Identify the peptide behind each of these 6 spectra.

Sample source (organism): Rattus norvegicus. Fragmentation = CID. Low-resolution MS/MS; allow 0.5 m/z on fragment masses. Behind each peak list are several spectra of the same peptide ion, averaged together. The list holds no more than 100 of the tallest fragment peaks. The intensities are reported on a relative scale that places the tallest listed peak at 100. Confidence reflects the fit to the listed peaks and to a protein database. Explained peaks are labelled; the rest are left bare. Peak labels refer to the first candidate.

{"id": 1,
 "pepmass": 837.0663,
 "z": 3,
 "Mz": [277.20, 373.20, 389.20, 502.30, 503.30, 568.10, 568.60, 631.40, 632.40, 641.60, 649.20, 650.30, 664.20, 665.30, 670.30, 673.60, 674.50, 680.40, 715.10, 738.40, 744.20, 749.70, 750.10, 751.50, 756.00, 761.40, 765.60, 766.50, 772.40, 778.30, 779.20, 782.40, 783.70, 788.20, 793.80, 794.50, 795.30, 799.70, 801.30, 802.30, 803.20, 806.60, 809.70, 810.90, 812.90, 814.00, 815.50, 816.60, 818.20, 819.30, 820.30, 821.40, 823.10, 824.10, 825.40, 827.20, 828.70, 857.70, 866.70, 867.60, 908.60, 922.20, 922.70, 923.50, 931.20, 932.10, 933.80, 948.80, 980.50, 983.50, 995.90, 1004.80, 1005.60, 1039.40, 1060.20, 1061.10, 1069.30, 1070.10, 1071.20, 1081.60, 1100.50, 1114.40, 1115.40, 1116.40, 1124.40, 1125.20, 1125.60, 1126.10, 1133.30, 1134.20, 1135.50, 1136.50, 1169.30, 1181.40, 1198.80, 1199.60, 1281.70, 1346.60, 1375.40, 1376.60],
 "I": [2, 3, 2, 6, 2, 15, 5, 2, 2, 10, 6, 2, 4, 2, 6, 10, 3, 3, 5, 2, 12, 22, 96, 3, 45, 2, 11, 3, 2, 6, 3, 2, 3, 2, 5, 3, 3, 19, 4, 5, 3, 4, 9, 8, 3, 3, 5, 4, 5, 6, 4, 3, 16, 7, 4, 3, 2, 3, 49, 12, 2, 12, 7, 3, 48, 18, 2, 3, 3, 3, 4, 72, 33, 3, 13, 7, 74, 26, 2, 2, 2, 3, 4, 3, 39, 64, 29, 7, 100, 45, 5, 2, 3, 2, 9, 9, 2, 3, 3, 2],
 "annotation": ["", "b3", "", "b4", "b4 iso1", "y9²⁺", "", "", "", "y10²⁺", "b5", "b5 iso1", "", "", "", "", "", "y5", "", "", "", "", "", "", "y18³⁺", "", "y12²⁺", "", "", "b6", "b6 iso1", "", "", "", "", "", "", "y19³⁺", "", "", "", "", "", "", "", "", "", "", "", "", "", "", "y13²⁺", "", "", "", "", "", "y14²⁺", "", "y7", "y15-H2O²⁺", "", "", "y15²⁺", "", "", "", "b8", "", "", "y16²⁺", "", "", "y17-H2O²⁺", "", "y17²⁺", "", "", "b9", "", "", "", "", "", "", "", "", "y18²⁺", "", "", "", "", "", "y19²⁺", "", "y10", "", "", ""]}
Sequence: IMQEFESDTFFPEIDLEKYK
Probability correct: 99%
Mods: none
Molecular formula: C116H169N23O37S
Calculated mass: 2508.1770 Da

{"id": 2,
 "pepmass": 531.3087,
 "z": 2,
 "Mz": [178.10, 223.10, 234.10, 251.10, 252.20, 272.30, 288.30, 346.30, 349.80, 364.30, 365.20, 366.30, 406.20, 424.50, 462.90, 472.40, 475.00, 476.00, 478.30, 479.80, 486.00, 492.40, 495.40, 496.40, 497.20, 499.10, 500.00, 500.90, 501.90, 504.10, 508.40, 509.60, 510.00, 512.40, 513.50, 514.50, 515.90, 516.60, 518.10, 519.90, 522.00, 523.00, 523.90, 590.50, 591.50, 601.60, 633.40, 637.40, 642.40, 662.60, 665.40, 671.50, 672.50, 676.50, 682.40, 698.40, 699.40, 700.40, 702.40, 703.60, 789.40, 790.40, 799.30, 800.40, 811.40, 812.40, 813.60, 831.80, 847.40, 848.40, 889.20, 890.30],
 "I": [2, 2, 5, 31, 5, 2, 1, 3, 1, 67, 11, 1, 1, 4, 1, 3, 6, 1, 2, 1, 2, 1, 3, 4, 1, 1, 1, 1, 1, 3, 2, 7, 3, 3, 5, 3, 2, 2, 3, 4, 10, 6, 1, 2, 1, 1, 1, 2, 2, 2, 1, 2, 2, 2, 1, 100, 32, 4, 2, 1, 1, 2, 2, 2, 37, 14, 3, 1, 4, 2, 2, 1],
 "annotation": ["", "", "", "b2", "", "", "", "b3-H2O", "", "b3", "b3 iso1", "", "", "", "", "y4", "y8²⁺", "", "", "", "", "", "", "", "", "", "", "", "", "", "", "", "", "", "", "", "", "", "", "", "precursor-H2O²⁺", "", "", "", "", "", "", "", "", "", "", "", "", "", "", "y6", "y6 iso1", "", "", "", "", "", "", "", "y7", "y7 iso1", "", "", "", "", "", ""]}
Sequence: LHIPESLPR
Probability correct: 99%
Mods: none
Molecular formula: C48H80N14O13
Calculated mass: 1060.6029 Da

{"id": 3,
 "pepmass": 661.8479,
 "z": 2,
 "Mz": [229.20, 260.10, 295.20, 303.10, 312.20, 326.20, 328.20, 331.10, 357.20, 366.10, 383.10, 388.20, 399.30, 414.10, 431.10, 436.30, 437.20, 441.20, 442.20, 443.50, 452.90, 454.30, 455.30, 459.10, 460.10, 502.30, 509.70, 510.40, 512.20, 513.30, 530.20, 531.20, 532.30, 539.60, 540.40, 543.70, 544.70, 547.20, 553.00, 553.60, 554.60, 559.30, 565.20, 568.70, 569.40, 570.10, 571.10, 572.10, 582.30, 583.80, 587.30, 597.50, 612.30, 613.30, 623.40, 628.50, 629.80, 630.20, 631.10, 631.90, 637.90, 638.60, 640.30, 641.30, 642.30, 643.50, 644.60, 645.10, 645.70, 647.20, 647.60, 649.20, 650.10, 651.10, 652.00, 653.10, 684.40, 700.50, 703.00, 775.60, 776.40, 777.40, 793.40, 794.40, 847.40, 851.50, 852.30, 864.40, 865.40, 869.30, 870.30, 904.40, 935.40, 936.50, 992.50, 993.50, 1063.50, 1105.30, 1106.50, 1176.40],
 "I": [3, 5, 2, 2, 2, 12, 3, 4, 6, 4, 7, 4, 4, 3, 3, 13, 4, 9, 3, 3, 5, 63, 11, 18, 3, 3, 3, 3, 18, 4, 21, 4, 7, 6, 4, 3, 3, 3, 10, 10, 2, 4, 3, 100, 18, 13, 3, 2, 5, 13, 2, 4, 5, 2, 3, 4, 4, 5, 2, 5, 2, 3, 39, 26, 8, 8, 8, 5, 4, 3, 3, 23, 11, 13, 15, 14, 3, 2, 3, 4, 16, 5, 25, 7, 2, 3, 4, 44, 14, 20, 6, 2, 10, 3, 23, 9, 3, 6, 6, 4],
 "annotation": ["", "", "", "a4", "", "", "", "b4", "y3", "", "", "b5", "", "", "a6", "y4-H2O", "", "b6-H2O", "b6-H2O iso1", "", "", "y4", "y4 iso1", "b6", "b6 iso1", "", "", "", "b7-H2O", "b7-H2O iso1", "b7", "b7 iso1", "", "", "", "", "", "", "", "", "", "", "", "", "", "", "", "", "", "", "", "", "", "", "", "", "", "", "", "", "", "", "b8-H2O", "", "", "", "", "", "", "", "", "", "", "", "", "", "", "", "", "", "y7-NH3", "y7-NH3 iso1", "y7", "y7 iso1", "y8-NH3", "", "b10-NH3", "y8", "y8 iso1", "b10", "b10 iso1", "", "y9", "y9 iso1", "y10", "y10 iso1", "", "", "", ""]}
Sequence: MGAAGAAQPNPPLK
Probability correct: 99%
Mods: none
Molecular formula: C57H95N17O17S
Calculated mass: 1321.6813 Da

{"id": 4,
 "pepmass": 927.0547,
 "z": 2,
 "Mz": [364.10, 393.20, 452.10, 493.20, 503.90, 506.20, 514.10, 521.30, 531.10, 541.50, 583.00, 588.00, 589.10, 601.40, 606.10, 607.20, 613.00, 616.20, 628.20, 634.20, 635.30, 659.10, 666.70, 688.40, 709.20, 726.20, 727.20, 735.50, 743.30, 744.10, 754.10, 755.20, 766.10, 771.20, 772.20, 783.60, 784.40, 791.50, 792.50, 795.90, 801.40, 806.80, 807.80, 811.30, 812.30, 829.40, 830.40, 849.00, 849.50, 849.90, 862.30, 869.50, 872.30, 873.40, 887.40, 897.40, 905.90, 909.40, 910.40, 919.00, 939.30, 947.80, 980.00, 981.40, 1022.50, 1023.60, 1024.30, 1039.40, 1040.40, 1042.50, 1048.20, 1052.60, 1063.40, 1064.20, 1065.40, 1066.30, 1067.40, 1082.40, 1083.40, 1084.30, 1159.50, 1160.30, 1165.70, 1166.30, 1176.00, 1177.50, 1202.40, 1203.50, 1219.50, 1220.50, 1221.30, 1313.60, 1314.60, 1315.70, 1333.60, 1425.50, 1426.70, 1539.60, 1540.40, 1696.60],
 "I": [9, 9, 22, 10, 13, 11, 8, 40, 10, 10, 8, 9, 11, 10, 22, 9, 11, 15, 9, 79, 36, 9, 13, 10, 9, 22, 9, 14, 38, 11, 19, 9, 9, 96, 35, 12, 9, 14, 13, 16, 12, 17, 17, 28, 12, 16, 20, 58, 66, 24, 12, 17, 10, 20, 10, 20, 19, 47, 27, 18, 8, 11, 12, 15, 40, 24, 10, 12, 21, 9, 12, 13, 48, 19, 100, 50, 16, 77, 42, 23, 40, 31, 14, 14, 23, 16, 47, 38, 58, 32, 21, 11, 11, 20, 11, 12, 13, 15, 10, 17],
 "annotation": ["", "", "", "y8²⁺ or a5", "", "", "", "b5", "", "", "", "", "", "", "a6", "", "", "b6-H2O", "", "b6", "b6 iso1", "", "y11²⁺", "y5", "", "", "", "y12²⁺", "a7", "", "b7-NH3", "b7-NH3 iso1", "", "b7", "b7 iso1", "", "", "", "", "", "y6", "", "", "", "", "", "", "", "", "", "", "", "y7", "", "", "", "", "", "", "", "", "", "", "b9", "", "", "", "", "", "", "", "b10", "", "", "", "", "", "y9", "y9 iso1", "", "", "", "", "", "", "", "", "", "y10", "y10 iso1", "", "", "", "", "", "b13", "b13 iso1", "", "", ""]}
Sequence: LQAAHLHPIAIFIRPR
Probability correct: 99%
Mods: none
Molecular formula: C87H141N27O18
Calculated mass: 1852.0948 Da

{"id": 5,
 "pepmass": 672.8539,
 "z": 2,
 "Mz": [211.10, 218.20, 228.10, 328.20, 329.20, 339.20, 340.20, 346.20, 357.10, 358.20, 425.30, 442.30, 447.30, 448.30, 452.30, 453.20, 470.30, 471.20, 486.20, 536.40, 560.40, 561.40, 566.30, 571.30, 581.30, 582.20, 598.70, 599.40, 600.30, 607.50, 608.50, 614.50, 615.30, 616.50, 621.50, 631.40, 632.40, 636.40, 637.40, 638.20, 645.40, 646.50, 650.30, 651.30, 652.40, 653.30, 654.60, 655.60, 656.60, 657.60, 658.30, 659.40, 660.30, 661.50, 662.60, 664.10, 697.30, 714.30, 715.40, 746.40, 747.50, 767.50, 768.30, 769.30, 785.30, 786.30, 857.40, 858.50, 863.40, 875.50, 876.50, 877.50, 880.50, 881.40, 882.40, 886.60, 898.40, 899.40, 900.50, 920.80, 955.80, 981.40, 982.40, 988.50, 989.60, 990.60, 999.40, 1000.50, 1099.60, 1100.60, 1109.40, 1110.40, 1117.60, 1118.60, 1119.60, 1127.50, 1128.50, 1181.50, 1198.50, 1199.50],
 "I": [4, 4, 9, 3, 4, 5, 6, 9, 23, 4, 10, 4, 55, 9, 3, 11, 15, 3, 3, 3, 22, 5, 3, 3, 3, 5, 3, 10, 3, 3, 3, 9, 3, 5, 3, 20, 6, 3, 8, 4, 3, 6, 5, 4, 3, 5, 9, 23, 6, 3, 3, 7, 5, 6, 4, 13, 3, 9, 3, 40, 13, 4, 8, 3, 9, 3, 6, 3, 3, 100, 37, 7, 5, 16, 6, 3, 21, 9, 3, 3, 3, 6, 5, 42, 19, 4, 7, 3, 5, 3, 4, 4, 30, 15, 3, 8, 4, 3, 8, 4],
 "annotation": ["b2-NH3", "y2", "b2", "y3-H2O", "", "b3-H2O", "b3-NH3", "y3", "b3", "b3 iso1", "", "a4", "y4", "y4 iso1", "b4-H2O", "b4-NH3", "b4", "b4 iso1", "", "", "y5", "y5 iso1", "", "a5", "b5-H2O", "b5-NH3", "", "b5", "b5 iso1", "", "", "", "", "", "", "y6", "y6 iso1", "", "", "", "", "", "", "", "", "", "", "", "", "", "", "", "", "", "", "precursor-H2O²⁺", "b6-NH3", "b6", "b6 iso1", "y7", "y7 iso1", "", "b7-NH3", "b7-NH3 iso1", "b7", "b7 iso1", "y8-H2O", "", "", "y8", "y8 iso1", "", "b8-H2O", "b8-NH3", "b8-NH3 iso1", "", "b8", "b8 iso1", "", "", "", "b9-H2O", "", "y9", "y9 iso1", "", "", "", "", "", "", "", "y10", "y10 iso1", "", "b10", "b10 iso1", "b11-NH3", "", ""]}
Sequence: LNEIEDALTQAK
Probability correct: 99%
Mods: none
Molecular formula: C57H97N15O22
Calculated mass: 1343.6933 Da

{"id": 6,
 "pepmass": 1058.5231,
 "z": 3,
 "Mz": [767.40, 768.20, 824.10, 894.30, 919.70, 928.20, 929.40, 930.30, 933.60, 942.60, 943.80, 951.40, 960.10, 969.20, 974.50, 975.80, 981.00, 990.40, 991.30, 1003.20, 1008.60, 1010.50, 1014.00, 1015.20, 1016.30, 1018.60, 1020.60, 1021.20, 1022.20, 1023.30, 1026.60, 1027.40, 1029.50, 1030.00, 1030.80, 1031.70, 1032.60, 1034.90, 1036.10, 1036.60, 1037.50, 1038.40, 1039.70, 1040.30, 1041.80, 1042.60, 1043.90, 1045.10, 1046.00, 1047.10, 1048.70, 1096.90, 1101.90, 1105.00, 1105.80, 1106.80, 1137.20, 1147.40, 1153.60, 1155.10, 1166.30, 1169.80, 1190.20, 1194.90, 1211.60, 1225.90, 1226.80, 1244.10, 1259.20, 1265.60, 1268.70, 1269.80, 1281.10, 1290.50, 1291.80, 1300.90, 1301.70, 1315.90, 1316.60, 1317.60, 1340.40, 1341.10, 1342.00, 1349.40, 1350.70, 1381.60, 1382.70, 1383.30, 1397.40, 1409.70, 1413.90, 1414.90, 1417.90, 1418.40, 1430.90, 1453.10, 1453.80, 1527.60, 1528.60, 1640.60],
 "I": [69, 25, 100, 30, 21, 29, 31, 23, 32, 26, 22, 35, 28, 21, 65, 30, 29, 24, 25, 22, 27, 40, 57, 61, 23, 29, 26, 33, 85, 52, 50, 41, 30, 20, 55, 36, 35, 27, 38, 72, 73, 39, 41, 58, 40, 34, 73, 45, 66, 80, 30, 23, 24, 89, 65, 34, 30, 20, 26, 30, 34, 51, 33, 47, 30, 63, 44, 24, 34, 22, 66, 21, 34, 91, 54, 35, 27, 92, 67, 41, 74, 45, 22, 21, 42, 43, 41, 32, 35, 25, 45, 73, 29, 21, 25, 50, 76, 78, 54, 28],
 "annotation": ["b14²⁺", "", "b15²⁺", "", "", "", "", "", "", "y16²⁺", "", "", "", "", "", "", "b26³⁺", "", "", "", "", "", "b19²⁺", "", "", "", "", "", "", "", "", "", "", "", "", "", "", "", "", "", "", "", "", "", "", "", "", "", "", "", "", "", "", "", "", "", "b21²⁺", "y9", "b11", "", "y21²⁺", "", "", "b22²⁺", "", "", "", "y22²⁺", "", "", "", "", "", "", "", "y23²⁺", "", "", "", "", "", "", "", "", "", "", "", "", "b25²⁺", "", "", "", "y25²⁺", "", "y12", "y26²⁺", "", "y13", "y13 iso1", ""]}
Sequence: MHAAYIRPGGVHQDLPLGLMDDIYEFSK
Probability correct: 99%
Mods: none
Molecular formula: C143H217N37O41S2
Calculated mass: 3172.5474 Da